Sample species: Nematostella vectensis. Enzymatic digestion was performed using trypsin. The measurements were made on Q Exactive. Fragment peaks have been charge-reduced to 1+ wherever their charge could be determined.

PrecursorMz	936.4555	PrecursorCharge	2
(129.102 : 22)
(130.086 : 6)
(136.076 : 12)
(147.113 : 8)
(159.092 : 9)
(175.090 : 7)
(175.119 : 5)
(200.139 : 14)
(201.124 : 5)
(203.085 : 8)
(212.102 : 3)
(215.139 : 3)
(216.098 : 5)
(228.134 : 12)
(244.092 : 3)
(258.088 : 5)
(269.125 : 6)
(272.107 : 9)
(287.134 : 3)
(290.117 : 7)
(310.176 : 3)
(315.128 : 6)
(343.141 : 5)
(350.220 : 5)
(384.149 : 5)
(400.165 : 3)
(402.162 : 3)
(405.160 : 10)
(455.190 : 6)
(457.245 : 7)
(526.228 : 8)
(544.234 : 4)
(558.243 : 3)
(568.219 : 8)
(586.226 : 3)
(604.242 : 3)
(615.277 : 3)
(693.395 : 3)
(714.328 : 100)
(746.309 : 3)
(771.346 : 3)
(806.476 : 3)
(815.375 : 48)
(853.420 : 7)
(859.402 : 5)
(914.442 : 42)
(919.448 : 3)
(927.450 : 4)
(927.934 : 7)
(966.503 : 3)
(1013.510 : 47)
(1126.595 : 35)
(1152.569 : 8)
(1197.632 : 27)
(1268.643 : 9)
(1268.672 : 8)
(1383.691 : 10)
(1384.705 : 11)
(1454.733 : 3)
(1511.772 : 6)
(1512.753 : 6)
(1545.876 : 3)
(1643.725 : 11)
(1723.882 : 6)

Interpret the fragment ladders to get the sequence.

Precursor: m/z 936.4555; charge: 2+; neutral mass: 1870.896 Da.

y ions, from the C-terminus, starting at water plus a proton (19.018):
y1 147.113: +128.095 = K
y2 310.176: +163.063 = Y
y3 457.245: +147.069 = F
y5 714.328: +257.083 = a gap, perhaps C(+57.02) + P, or E + Q
y6 815.375: +101.047 = T
y7 914.442: +99.067 = V
y8 1013.510: +99.068 = V
y9 1126.595: +113.085 = L/I
y10 1197.632: +71.037 = A
y11 1268.672: +71.040 = A
y12 1383.691: +115.019 = D
y13 1454.733: +71.042 = A
From the last y ion up to MH+: 417.17 = a stretch that the mass alone does not identify

Stepping through the b ions from the N-terminus, beginning from a proton (1.007):
b2 203.085: +202.078 = a gap, perhaps A + M, or D + S, or T + T
b3 290.117: +87.032 = S
b? 604.242: +314.125 = a gap, perhaps Q + W
b? 746.309: +142.067 = perhaps A + A
b? 859.402: +113.093 = L/I

b 290.117 plus y 1454.733 differs from the neutral mass plus two protons by 128.06 = a gap, perhaps Q, or A + G

What the steps support is <gap 202.078>S<gap 128.06>ADAALVVT<gap 257.083>FYK; they leave the rest open. I and L are not distinguished.

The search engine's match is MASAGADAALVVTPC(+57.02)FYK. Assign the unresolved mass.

202.078: MA, 202.078 by calculation
128.06: AG, 128.059 by calculation
257.083: PC(+57.02), 257.083 by calculation
Calculated mass 1870.896 Da; observed 1870.896 Da.

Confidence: 0.99
Ions assigned: 129.102 = y1-H2O | 130.086 = y1-NH3 | 136.076 = Y immonium | 147.113 = y1 | 175.090 = a2 | 201.124 = VT internal | 203.085 = b2 | 216.098 = SAG internal | 244.092 = GAD internal | 258.088 = PC(+57.02) internal | 272.107 = b3-H2O | 287.134 = ASAG internal | 290.117 = b3 | 310.176 = y2 | 315.128 = AGAD internal | 343.141 = b4-H2O | 400.165 = b5-H2O | 405.160 = PC(+57.02)F internal | 457.245 = y3 | 568.219 = PC(+57.02)FY internal | 586.226 = b7-H2O | 604.242 = b7 | 714.328 = y5 | 746.309 = b9 | 815.375 = y6 | 859.402 = b10 | 914.442 = y7 | 927.450 = parent-H2O(2+) | 927.934 = parent-NH3(2+) | 1013.510 = y8 | 1126.595 = y9 | 1197.632 = y10 | 1268.672 = y11 | 1383.691 = y12 | 1384.705 = y12 isotope | 1454.733 = y13